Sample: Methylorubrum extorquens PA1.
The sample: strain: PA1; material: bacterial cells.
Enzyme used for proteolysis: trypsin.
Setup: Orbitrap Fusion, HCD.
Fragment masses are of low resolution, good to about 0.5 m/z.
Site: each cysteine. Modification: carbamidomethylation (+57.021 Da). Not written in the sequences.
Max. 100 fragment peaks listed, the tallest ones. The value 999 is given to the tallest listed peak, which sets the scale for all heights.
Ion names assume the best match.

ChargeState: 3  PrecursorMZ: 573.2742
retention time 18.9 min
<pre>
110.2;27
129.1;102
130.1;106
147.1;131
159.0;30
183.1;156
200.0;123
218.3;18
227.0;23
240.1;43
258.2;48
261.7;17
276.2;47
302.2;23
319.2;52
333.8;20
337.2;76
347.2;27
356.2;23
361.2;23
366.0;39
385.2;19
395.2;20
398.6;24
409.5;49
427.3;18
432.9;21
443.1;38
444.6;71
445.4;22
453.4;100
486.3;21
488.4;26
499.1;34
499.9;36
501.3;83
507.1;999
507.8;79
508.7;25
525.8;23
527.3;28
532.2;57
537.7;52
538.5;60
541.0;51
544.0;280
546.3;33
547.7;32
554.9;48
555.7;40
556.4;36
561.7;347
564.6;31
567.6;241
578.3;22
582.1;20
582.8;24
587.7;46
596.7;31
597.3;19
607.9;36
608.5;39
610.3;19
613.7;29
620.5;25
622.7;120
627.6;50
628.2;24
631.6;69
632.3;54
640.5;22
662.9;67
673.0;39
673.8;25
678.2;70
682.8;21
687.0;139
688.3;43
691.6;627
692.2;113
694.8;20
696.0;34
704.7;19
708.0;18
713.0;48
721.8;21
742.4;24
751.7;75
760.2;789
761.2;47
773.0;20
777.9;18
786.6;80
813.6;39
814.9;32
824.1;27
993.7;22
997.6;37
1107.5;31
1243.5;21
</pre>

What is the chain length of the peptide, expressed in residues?
The peptide is 15 residues long.

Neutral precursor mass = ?
1716.801 Da, obtained as 3 × (m/z − 1.00728).

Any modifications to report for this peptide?
No.

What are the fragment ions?
y1 +K (147.1) | y2 +E (276.2) | y11^2 (662.9) | y12^2 +G (691.6) | y13^2 +H (760.2) | y13^3 (507.1) | b2 +AQ (200.0) | b3 +H (337.2) | b7^2 (361.2) | b9^2 +PS (453.4) | b10^2 +W (546.3) | y1-H2O (129.1) | y1-NH3 (130.1) | b2-NH3 (183.1) | b3-H2O (319.2) | y13-NH3^3 or y13-H2O^3 (501.3) | prec-H2O^3 (567.6) | imm. W (159.0)

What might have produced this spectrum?
AQHGGRNPSWTSYEK [secure, 99%]